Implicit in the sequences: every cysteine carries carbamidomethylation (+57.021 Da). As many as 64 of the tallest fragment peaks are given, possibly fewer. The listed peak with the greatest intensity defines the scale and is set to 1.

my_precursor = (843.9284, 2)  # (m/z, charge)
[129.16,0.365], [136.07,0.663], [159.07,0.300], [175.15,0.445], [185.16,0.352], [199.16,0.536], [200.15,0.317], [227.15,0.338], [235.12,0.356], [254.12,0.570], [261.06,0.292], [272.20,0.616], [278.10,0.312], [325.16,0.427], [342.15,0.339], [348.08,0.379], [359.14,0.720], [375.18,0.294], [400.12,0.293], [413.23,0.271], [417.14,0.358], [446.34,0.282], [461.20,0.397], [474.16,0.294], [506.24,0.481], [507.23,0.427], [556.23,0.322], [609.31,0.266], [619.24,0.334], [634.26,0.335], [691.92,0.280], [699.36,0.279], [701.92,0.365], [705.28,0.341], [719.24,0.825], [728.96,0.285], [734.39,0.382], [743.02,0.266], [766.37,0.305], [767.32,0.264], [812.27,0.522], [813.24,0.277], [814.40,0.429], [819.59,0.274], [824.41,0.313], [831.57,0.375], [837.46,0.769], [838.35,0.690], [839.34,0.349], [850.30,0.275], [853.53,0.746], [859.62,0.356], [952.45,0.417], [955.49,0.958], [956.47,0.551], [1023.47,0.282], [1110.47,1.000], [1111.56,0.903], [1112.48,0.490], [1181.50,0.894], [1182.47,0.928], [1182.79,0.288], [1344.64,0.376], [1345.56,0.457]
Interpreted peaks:
ion	m/z
y1 +R	175.15
y3 +PS	359.14
y5 +IF	619.24
y6 +F	766.37
y7 +A	837.46
y8 +D	952.45
y9 +A	1023.47
y10 +S	1110.47
y11 +A	1181.50
y12 +Y	1344.64
b2 +LA	185.16
b3 +S	272.20
b9	850.30
y13-H2O 2+	699.36
y14-H2O 2+	743.02
b3-H2O	254.12
b4-H2O	325.16
y4 or b5	506.24
imm Y	136.07
Top hit: LASAYASADAFIFPSR
ID confidence: almost certain, 99%
Modified residues: none | Mass error: +0.5 ppm | Matched intensity: 34% | Cleavages seen: 12 of 15 | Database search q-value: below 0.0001 | Protein match: Glycosyl transferase, group 1 (Tery_0399, Q119F9) | Protein's organism: Trichodesmium erythraeum | Order taken from the database: L1-A2, I12-F13, P14-S15

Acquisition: Organism of origin: Trichodesmium erythraeum IMS101. Experimental condition: strain: IMS101. The peptides result from digestion with trypsin. Which instrument? Orbitrap Fusion. Fragment tolerance: 0.5 m/z.